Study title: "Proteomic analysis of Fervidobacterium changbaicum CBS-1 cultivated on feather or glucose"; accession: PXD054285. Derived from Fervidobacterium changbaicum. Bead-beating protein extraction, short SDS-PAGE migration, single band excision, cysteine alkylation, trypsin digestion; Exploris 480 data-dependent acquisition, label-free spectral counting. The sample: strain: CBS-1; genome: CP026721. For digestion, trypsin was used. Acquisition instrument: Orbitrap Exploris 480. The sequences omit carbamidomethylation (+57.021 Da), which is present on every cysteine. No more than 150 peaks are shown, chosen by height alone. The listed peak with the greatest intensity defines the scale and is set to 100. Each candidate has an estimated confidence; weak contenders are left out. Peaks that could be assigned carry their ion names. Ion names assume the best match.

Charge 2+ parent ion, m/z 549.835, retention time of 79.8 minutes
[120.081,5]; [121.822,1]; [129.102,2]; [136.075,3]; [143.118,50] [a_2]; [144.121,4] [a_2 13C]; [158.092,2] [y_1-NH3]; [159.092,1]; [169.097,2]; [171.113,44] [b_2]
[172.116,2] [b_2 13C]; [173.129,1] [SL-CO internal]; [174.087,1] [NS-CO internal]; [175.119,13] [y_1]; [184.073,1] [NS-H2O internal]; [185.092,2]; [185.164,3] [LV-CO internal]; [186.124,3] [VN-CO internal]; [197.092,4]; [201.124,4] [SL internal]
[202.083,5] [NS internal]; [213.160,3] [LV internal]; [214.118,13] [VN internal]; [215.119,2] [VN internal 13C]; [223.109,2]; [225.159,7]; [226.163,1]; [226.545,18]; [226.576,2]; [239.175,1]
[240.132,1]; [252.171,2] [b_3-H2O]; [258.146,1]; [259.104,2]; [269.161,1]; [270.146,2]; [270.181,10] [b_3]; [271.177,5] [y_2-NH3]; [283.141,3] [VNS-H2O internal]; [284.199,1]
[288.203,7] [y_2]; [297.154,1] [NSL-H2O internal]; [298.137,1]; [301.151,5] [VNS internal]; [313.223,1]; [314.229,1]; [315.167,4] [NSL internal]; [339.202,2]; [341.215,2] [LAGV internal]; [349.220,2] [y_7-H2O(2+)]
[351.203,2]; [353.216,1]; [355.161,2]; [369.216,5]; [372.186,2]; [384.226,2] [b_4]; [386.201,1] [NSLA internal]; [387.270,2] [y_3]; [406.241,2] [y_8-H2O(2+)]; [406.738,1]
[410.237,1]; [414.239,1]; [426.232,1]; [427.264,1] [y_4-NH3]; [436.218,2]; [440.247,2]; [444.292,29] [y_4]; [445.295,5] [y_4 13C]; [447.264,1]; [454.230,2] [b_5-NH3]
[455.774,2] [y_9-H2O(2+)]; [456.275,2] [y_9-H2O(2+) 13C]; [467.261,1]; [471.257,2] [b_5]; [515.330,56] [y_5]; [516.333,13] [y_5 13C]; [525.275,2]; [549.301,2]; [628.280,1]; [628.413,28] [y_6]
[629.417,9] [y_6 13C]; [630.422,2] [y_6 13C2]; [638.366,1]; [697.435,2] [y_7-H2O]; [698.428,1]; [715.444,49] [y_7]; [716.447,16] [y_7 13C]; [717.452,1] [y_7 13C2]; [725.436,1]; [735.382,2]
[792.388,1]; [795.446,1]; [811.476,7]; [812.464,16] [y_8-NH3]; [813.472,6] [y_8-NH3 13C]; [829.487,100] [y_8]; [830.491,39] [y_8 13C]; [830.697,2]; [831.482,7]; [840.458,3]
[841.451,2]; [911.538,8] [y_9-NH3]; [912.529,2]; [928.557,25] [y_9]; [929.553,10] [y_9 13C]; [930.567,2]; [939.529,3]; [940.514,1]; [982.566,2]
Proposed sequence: GLVNSLAGVLR
Assignment confidence: confident
Modified residues: none
Chemical formula: C48H87N15O14
Protein's organism: Fervidobacterium changbaicum
Precursor neutral mass: 1097.655 Da
Order not fixed by the main ion series: G1-L2